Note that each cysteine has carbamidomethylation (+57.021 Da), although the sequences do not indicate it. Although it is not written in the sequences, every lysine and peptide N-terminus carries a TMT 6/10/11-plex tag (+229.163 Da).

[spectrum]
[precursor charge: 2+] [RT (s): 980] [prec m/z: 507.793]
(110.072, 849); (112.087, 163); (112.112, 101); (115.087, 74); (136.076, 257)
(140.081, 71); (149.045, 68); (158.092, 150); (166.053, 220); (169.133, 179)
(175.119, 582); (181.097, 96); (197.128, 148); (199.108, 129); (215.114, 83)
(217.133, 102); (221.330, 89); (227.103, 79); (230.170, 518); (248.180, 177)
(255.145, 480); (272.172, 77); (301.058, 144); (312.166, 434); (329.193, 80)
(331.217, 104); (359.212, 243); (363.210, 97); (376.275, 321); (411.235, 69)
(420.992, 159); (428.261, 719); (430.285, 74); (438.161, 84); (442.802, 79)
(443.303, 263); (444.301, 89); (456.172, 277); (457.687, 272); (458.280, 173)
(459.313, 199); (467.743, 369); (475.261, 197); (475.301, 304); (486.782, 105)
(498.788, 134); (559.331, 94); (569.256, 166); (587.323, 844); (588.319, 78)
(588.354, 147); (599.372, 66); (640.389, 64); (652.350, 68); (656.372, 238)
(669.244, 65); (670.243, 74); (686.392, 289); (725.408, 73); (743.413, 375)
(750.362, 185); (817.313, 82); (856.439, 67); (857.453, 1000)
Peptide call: EVEVGPR (prob. 99%)
Modified residues: only the fixed ones
Molecular formula: C41[13C]4H76N11[15N]O14
Theoretical neutral mass: 1013.5708 Da
Intensity explained: 43%
Backbone bonds with an ion: 6 of 6
Observed mass: 1013.571 Da
Peak identities: immonium R-NH3 (112.087); y1-NH3 (158.092); y1 (175.119); intact tag (230.170); y2-NH3 (255.145); y2 (272.172); y3-NH3 (312.166); y3 (329.193); a1 (331.217); b1 (359.212); y4-NH3 (411.235); y4 (428.261); a2 (430.285); b2 (458.280); precursor-H2O^2 (498.788); a3 (559.331); b3 (587.323); y6 (656.372); b4 (686.392); b5-H2O (725.408); b5 (743.413)

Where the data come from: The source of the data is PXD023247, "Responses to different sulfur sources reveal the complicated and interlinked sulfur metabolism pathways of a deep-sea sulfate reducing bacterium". The sample originates from Oceanidesulfovibrio marinus. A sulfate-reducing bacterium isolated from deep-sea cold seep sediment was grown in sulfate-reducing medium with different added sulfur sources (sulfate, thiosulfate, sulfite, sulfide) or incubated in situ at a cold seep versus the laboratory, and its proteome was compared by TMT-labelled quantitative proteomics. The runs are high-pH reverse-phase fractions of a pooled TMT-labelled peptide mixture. Experimental condition: run type: fraction series; strain: CS1; material: cells. For digestion, trypsin was used. Setup: Q Exactive Plus, HCD.